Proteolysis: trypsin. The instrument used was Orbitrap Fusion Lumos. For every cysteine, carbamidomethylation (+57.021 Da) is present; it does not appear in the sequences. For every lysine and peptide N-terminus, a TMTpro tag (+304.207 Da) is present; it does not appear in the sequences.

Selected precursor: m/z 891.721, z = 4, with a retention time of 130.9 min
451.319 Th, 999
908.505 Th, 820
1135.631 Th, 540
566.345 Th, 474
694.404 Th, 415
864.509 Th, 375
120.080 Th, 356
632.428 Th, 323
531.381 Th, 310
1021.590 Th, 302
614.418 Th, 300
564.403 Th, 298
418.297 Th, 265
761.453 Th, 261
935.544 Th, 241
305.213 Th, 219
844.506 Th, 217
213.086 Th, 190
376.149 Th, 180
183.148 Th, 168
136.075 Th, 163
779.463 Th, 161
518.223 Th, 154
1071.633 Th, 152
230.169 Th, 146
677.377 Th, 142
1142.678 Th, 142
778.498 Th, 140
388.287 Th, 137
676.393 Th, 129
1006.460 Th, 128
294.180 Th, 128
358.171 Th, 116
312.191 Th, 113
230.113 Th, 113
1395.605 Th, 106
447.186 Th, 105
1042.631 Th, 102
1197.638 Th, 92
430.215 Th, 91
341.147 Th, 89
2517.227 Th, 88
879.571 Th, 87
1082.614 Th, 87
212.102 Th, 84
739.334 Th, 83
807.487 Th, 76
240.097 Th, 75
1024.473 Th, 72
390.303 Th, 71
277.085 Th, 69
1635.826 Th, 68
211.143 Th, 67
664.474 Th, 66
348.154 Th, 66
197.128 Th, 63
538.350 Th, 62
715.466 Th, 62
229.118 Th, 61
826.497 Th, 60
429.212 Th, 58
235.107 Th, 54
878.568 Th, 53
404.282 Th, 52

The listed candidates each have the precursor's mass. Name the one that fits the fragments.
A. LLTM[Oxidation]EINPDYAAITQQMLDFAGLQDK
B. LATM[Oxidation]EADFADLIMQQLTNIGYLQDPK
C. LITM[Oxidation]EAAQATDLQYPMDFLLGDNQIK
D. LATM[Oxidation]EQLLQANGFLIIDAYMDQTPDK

LLTM[Oxidation]EINPDYAAITQQMLDFAGLQDK, candidate A.

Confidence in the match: confident
Annotation: 120.080 (immonium F) | 136.075 (immonium Y) | 212.102 (internal NP) | 213.086 (internal PD) | 229.118 (internal LD) | 230.113 (internal TQ) | 235.107 (internal YA) | 277.085 (internal M[Oxidation]E) | 305.213 (whole tag) | 358.171 (internal TQQ) | 376.149 (internal PDY) | 390.303 (a1) | 418.297 (b1) | 447.186 (internal PDYA) | 451.319 (y1) | 518.223 (internal PDYAA) | 531.381 (b2) | 566.345 (y2) | 614.418 (b3-H2O) | 632.428 (b3) | 676.393 (y3-H2O) | 677.377 (y3-NH3) | 694.404 (y3) | 715.466 (b4-CH4SO) | 761.453 (b4-H2O) | 779.463 (b4) | 807.487 (y4) | 844.506 (b5-CH4SO) | 864.509 (y5) | 908.505 (b5) | 935.544 (y6) | 1021.590 (b6) | 1071.633 (b7-CH4SO) | 1082.614 (y7) | 1135.631 (b7) | 1197.638 (y8) | 1635.826 (b12-NH3)